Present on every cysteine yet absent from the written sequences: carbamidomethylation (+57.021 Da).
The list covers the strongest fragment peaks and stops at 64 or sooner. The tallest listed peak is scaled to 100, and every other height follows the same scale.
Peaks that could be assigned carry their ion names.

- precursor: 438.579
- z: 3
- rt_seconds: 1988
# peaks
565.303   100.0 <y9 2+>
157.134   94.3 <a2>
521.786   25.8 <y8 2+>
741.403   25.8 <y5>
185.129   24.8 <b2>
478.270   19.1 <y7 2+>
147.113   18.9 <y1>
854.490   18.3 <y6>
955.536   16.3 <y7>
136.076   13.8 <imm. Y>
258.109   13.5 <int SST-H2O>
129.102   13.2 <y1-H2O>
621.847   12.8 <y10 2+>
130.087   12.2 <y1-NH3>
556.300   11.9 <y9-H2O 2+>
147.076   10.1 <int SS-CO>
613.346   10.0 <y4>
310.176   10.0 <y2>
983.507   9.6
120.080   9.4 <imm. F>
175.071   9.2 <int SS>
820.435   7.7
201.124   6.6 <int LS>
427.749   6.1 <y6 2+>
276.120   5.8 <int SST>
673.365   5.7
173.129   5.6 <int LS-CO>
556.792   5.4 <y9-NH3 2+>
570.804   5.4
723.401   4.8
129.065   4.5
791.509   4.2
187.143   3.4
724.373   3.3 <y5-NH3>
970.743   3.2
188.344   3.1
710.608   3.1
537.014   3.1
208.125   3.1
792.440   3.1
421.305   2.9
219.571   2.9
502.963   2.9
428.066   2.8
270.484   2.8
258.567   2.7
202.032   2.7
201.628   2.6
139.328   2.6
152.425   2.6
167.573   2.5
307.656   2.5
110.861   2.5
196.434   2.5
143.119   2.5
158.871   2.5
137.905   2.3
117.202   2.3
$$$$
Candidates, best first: {"ALSSTIQRFYK": "firm, 99%"}
Intensity explained: 82%
Bonds covered: 9 of 10
Protein match: Methanethiol oxidase (SELENBP1, Q13228)
Residues: 269-279
Protein's organism: Homo sapiens
Neutral mass: 1312.715 Da
Stretches of unproven order: R8-F9

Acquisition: The biological material was derived from Homo sapiens. The spectra were recorded with HCD fragmentation.